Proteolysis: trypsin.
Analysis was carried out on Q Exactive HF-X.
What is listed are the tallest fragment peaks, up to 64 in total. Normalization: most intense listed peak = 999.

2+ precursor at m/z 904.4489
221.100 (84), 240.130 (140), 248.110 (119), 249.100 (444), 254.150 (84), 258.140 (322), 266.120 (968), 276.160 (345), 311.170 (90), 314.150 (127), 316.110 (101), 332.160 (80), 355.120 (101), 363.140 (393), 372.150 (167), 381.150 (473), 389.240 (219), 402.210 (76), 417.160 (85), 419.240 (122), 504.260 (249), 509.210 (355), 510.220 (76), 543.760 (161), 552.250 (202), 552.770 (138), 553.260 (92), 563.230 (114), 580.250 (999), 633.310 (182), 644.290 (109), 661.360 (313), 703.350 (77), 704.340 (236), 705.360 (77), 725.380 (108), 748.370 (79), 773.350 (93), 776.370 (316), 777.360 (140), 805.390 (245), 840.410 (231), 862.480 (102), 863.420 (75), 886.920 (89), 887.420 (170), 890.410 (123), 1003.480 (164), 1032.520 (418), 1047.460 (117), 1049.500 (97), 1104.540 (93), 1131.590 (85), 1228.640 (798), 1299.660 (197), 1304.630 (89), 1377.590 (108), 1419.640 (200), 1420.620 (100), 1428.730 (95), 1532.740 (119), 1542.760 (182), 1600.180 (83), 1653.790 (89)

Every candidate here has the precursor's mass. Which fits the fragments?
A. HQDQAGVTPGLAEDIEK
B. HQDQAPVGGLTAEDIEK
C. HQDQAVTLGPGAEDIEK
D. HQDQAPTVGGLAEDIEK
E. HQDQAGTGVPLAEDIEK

B, that is, HQDQAPVGGLTAEDIEK.

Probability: 0.99
Fragment matches:
- b2-H2O, 248.110
- b2-NH3, 249.100
- int. PVG, 254.150
- y2-H2O, 258.140
- b2, 266.120
- y2, 276.160
- int. PVGG, 311.170
- b3-H2O, 363.140
- int. QDQ, 372.150
- b3, 381.150
- y3, 389.240
- int. TAED, 417.160
- y4, 504.260
- b4, 509.210
- b11-H2O(2+), 543.760
- a5, 552.250
- b11(2+), 552.770
- b5-NH3, 563.230
- b5, 580.250
- y5, 633.310
- b13-NH3(2+), 644.290
- y6, 704.340
- y14-H2O(2+), 705.360
- a7, 748.370
- b7, 776.370
- y7, 805.390
- b9, 890.410
- b10, 1003.480
- y10, 1032.520
- b11, 1104.540
- y11, 1131.590
- y12, 1228.640
- y13, 1299.660
- b13, 1304.630
- b14, 1419.640
- b15, 1532.740
- y15, 1542.760
- y16-NH3, 1653.790